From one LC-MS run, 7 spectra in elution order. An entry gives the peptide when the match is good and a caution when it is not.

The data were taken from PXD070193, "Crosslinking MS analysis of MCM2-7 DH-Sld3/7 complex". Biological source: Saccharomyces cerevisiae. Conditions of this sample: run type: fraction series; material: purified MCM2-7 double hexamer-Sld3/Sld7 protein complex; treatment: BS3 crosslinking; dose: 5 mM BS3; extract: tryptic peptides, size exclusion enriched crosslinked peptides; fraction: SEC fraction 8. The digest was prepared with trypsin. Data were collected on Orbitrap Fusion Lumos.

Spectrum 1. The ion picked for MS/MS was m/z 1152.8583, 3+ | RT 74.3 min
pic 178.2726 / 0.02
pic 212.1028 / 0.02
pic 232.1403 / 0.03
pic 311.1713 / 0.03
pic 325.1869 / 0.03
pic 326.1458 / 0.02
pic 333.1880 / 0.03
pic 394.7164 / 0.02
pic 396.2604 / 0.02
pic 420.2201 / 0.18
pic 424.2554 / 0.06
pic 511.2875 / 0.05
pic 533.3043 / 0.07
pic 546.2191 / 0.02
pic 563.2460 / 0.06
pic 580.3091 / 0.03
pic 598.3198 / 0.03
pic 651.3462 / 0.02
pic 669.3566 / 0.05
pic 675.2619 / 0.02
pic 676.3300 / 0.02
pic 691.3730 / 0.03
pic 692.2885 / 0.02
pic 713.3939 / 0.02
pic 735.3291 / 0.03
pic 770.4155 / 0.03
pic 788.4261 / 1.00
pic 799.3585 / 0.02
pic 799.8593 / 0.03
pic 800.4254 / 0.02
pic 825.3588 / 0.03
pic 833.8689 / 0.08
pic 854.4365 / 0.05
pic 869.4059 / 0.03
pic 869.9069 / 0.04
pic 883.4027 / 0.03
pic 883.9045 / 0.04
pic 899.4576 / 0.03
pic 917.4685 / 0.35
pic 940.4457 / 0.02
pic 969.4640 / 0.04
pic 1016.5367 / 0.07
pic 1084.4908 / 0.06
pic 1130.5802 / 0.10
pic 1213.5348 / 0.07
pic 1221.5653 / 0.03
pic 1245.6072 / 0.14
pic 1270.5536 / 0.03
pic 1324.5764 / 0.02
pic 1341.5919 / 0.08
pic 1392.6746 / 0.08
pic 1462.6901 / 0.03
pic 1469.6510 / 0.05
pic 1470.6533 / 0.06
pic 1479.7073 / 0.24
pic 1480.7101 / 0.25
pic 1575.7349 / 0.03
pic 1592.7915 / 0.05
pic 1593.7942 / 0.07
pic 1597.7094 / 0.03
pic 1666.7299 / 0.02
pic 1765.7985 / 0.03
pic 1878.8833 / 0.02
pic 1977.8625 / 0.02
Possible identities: {"LPNVSSAGQDDEQQQS[Phospho]VISFDNVEPGTISTGR via the M+1 peak": "99%"}
Intensity explained: 84%
Neutral mass: 3455.553 Da (M+1 peak)
Labelled peaks:
int PN 212.1028
y2 232.1403
int PNV 311.1713
b3 325.1869
y3 333.1880
y8(2+) 394.7164
a4 396.2604
y4 420.2201
b4 424.2554
b5 511.2875
y5 533.3043
b6-H2O 580.3091
b6 598.3198
b7-H2O 651.3462
b7 669.3566
y7 691.3730
y8-H2O 770.4155
y8 788.4261
b9 854.4365
y9-H2O 899.4576
y9 917.4685
b10 969.4640
y10 1016.5367
b11 1084.4908
y11 1130.5802
b12 1213.5348
y12 1245.6072
b13-NH3 1324.5764
b13 1341.5919
y13 1392.6746
y14-NH3 1462.6901
b14 1469.6510
b14 13C 1470.6533
y14 1479.7073
y14 13C 1480.7101
y15 1592.7915
y15 13C 1593.7942
b15 1597.7094
b16-H3PO4 1666.7299
b17-H3PO4 1765.7985
b18-H3PO4 1878.8833

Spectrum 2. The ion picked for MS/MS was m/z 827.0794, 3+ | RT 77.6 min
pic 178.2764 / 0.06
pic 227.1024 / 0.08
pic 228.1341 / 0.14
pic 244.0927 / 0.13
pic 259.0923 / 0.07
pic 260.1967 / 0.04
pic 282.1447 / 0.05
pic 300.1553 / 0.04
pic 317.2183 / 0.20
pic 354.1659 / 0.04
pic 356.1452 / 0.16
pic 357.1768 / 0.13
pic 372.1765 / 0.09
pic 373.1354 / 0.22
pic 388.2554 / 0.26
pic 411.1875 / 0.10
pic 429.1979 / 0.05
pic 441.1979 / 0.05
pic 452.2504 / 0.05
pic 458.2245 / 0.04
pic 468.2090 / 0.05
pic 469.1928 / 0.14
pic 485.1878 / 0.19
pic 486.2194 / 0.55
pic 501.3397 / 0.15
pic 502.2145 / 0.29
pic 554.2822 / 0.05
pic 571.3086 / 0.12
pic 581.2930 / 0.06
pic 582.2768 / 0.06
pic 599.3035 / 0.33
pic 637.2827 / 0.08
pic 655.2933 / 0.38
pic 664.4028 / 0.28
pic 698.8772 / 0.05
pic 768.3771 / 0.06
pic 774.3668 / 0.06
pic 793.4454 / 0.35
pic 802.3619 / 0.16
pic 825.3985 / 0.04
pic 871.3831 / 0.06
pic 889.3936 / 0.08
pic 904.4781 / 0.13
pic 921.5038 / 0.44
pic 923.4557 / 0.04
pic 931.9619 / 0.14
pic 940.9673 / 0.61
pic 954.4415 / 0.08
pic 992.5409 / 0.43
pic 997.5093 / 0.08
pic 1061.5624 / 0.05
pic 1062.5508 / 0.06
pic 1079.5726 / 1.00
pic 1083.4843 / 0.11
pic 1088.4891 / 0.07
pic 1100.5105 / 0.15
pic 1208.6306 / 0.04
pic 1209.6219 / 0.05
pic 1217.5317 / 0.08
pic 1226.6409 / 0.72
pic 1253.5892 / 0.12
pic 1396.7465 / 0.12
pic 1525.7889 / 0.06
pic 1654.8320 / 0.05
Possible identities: {"INEELPEEEK[Acetyl]FSAQEYLAGLK": "90%"}
Intensity explained: 89%
Neutral mass: 2478.216 Da
Labelled peaks:
int PE 227.1024
b2 228.1341
int NE 244.0927
int EE 259.0923
y2 260.1967
int EK[Acetyl]-H2O 282.1447
int EK[Acetyl] 300.1553
y3 317.2183
int EEL-H2O 354.1659
int PEE 356.1452
b3 357.1768
int EEL 372.1765
int NEE 373.1354
y4 388.2554
int EEK[Acetyl]-H2O 411.1875
int EEK[Acetyl] 429.1979
y8-H2O(2+) 452.2504
a4 458.2245
b4-H2O 468.2090
b4-NH3 469.1928
int PEEE 485.1878
b4 486.2194
y5 501.3397
a5 571.3086
b5-H2O 581.2930
b5-NH3 582.2768
b5 599.3035
int PEEEK[Acetyl] 655.2933
y6 664.4028
y12(2+) 698.8772
y7 793.4454
int PEEEK[Acetyl]F 802.3619
b7 825.3985
y8-NH3 904.4781
y8 921.5038
y16-H2O(2+) 931.9619
y16(2+) 940.9673
b8 954.4415
y9 992.5409
y17(2+) 997.5093
y10-H2O 1061.5624
y10-NH3 1062.5508
y10 1079.5726
b9 1083.4843
y11-H2O 1208.6306
y11-NH3 1209.6219
y11 1226.6409
b10 1253.5892
y12 1396.7465
y13 1525.7889
y14 1654.8320

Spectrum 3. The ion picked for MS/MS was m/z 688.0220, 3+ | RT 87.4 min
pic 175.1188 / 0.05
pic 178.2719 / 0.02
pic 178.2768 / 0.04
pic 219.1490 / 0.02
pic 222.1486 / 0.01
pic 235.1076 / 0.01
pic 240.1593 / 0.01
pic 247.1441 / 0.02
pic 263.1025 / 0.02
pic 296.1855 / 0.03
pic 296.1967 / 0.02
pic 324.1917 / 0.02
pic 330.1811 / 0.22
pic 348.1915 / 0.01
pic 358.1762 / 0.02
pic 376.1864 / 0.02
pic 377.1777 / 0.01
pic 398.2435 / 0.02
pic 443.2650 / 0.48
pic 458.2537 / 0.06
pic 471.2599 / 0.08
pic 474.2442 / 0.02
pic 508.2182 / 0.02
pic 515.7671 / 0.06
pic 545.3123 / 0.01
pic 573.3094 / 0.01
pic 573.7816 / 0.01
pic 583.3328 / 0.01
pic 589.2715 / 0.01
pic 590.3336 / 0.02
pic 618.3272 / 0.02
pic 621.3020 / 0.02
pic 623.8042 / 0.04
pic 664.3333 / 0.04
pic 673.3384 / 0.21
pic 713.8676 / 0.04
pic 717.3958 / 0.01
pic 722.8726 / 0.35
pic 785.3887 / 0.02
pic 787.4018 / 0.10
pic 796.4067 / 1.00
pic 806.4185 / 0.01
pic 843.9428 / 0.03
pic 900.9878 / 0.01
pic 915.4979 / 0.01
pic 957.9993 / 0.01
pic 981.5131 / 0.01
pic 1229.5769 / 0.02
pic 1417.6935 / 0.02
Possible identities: no reliable match
Neutral mass: 2061.044 Da

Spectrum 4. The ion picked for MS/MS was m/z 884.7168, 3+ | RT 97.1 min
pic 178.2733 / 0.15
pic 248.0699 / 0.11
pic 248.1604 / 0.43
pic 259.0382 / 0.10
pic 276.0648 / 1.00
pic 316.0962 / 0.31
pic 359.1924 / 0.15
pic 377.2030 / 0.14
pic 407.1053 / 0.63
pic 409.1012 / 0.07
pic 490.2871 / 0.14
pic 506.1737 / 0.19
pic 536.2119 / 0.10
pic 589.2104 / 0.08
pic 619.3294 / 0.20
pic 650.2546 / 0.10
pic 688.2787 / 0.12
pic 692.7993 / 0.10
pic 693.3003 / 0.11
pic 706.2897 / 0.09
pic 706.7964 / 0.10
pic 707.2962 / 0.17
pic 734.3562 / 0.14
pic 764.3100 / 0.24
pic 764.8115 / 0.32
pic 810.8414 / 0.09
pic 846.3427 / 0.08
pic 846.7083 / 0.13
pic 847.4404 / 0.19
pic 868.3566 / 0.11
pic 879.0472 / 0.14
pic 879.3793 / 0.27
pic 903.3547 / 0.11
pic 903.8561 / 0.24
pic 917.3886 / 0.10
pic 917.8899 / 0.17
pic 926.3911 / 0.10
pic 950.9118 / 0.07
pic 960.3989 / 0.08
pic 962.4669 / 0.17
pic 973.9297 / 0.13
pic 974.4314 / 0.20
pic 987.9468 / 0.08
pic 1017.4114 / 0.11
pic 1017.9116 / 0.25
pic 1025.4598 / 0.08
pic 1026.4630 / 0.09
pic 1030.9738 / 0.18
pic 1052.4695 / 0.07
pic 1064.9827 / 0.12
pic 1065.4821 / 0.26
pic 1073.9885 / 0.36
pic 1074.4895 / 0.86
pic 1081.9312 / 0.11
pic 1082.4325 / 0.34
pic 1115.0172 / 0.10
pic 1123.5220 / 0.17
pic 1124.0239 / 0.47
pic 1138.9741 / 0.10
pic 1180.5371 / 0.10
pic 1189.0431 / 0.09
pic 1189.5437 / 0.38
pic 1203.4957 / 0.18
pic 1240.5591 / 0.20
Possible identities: {"DC[Carbamidomethyl]MVSLIVDNNLDYDLDEIETK + a calcium ion in place of two protons (+37.947 Da) (site open)": "90%"}
Neutral mass: 2651.129 Da
Labelled peaks:
a2 248.0699
y2 248.1604
b2 276.0648
y3-H2O 359.1924
y3 377.2030
b3 407.1053
y4 490.2871
b4 506.1737
y5 619.3294
b6-H2O 688.2787
b6 706.2897
y6 734.3562
y7 847.4404
prec-NH3(3+) 879.0472
prec-NH3(3+) 13C 879.3793
y15(2+) 917.3886
y15(2+) 13C 917.8899
y8 962.4669
y16(2+) 973.9297
y16(2+) 13C 974.4314
y18-H2O(2+) 1064.9827
y18-NH3(2+) 1065.4821
y18(2+) 1073.9885
y18(2+) 13C 1074.4895
y19-NH3(2+) 1115.0172
y19(2+) 1123.5220
y20-NH3(2+) 1180.5371
y20(2+) 1189.0431
y10 1240.5591

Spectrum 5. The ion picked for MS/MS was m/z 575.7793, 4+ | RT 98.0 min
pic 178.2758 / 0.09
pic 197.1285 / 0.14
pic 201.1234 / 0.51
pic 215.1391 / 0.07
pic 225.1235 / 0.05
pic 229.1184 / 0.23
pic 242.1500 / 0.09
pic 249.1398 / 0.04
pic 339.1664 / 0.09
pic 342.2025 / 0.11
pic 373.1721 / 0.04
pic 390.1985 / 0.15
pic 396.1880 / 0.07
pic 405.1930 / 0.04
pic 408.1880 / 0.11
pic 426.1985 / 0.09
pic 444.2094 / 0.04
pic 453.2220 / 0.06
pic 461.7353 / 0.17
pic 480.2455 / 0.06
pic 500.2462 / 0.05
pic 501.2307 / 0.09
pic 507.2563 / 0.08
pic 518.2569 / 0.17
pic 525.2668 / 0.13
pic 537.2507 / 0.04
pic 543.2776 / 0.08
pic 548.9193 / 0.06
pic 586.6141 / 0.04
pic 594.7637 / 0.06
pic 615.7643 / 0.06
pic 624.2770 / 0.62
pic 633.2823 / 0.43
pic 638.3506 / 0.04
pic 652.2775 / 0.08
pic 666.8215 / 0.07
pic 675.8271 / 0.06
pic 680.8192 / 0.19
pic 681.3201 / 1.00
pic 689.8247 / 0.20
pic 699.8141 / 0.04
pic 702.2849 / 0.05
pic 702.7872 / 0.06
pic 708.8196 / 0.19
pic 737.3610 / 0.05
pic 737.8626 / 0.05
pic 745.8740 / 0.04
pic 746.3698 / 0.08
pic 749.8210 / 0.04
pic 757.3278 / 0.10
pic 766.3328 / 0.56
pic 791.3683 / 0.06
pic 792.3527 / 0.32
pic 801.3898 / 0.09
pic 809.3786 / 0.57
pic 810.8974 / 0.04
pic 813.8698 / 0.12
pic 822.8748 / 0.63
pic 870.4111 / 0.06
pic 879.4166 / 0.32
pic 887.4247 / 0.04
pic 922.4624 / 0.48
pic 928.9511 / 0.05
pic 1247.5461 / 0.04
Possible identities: {"ELNSVIIDLDDILQYQNEK + a calcium ion in place of two protons (+37.947 Da) (site open)": "90%"}
Neutral mass: 2299.088 Da
Labelled peaks:
int ID-CO 201.1234
a2 215.1391
b2-H2O 225.1235
int ID 229.1184
int LQ 242.1500
b3-H2O 339.1664
int IID 342.2025
y3-NH3 373.1721
y3 390.1985
y6-H2O(2+) 396.1880
y6(2+) 405.1930
b4-H2O 426.1985
b4 444.2094
y7-NH3(2+) 453.2220
y7(2+) 461.7353
y4-H2O 500.2462
y4-NH3 501.2307
y4 518.2569
b5-H2O 525.2668
b5 543.2776
y9(2+) 594.7637
b6-H2O 638.3506
y10(2+) 652.2775
y5 681.3201
y11-H2O(2+) 699.8141
y11(2+) 708.8196
y12-H2O(2+) 757.3278
y12(2+) 766.3328
y6-H2O 791.3683
y6-NH3 792.3527
y6 809.3786
y13-H2O(2+) 813.8698
y13(2+) 822.8748
y14-H2O(2+) 870.4111
y14(2+) 879.4166
y7 922.4624
y15(2+) 928.9511
b11-H2O 1247.5461

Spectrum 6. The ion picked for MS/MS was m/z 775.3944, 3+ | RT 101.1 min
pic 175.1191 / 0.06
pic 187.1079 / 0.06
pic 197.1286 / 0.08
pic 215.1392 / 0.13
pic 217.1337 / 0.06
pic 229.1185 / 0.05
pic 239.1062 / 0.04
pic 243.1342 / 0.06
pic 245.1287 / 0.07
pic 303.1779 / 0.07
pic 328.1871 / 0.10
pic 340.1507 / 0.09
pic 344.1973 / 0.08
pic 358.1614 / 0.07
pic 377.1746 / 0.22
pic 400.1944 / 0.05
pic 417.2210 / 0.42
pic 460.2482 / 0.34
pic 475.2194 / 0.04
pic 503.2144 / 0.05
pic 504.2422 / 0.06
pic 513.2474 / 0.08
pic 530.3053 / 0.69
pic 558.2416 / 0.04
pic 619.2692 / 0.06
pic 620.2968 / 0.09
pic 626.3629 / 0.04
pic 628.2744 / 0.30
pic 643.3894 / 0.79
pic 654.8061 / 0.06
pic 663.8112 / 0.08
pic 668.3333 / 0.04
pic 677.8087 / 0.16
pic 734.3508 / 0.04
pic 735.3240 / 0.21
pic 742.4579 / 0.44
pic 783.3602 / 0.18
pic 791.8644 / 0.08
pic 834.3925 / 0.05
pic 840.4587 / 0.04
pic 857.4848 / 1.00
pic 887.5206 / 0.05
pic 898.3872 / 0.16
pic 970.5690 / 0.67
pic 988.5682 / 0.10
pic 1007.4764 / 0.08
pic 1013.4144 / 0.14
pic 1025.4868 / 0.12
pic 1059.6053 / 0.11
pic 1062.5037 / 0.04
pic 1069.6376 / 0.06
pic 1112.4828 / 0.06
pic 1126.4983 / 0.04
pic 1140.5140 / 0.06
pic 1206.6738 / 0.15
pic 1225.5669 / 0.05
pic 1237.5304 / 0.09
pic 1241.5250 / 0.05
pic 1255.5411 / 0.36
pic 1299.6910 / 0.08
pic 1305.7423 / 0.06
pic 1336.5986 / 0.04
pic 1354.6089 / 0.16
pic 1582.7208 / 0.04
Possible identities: unknown
Neutral mass: 2323.161 Da

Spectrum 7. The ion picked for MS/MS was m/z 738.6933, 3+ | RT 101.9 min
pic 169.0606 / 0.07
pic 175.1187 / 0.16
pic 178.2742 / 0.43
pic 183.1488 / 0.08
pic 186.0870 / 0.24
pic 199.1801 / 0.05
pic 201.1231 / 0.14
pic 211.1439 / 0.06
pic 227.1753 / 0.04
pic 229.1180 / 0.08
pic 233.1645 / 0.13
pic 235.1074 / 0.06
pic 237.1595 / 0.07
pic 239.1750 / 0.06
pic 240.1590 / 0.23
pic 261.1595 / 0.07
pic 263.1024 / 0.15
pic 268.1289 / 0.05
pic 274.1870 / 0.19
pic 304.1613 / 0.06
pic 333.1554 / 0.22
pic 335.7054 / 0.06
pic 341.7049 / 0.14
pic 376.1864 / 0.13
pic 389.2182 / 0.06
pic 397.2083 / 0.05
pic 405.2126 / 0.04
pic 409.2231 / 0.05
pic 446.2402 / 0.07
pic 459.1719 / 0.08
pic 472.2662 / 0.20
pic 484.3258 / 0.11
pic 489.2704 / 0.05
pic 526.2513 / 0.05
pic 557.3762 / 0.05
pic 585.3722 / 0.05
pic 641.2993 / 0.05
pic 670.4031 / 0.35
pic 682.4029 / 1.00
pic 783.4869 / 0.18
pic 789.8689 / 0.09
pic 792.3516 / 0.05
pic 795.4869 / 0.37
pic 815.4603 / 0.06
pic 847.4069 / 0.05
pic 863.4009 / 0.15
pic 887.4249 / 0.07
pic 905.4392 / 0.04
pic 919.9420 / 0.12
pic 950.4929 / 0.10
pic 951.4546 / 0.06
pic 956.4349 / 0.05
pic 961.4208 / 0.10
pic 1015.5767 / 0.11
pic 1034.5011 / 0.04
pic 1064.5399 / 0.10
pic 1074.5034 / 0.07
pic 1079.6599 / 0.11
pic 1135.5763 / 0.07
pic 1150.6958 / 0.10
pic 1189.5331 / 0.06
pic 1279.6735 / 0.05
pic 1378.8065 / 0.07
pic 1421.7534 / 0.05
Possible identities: {"FDILFLM[Dioxidation]LDIPSRDDDEK": "40%"}
Neutral mass: 2213.058 Da
Labelled peaks:
a2 235.1074
b2 263.1024
b3 376.1864
b4 489.2704
y13(2+) 789.8689
y14(2+) 863.4009
y15(2+) 919.9420
y8 961.4208
y9 1074.5034
y10 1189.5331